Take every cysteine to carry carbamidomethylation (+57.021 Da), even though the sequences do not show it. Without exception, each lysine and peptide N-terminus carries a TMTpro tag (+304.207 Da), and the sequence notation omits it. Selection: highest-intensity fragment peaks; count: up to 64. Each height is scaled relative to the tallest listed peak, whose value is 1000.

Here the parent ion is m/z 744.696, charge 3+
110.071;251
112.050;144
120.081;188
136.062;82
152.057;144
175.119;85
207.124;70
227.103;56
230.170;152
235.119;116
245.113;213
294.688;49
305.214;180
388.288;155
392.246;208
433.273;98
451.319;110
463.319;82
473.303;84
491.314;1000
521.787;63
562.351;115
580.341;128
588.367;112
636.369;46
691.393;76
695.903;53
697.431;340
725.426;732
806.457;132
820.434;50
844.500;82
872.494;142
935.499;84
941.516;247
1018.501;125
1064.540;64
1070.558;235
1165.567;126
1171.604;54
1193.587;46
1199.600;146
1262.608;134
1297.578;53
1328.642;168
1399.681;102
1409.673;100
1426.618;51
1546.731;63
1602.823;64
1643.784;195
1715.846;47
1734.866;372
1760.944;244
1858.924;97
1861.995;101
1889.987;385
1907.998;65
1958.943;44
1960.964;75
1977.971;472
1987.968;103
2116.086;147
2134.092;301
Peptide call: SVPHFS[Phospho]EEEKEPE
Reliability: secure
PTMs: phosphorylation on S6; Calculated mass: 2231.0644 Da; Intensity explained: 66%; Bond coverage: 11 of 12; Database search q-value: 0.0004; Protein: Neuroendocrine protein 7B2 (Scg5, P27682); Position in protein: 198-210; Stretches of unproven order: P12-E13
What each peak is:
110.07,immonium H
120.08,immonium F
207.12,int. PH-CO
227.10,y2-H2O
235.12,int. PH
245.11,y2
305.21,whole tag
392.25,b1
463.32,a2
473.30,b2-H2O
491.31,b2
562.35,int. EK
588.37,b3
691.39,int. EEK
697.43,a4
725.43,b4
806.46,y4
820.43,int. EEEK
844.50,a5
872.49,b5
935.50,y5
941.52,b6-H3PO4
1064.54,y6
1070.56,b7-H3PO4
1193.59,y7
1199.60,b8-H3PO4
1262.61,y8-H3PO4
1297.58,b8
1328.64,b9-H3PO4
1409.67,y9-H3PO4
1426.62,b9
1546.73,y10-H3PO4
1643.78,y11-H3PO4
1760.94,b10-H3PO4
1858.92,b10
1889.99,b11-H3PO4
1987.97,b11

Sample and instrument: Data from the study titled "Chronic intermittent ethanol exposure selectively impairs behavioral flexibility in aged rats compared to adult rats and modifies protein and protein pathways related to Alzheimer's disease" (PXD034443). In terms of species, the sample is from Rattus norvegicus. Experimental condition: material: hippocampus; time: young adult (8 weeks old at start); extract: phosphopeptide enrichment; tmt mix: ethanol gavage and water gavage rats; fraction: 10. Proteins were subjected to digestion with trypsin. Recorded on Q Exactive HF.